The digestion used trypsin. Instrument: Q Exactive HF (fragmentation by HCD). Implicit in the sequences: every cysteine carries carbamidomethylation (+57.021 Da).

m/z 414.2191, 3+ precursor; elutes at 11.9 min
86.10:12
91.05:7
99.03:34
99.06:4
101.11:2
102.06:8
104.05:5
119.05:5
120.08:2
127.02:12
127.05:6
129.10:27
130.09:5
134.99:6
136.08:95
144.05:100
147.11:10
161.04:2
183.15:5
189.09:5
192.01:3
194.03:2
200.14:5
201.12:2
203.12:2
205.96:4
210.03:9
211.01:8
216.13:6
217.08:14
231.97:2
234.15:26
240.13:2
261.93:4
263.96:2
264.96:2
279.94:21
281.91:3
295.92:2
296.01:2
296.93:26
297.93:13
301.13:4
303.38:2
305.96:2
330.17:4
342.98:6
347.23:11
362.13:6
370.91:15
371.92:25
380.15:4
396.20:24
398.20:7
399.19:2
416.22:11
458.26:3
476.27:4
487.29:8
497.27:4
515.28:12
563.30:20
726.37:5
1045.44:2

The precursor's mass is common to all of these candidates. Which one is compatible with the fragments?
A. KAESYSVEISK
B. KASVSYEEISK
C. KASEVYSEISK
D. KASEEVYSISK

C (KASEVYSEISK).

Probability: 99%
Labelled peaks: 136.08: immonium Y, 129.10: y1-H2O, 234.15: y2, 563.30: y5, 86.10: immonium L/I, 515.28: b5, 347.23: y3, 416.22: b4, 147.11: y1, 487.29: a5, 102.06: immonium E, 398.20: b4-H2O, 216.13: y2-H2O, 362.13: internal YSE-H2O, 726.37: y6, 130.09: y1-NH3, 200.14: b2, 476.27: y4, 330.17: internal SEI, 380.15: internal YSE, 497.27: b5-H2O, 458.26: y4-H2O, 399.19: b4-NH3, 101.11: a1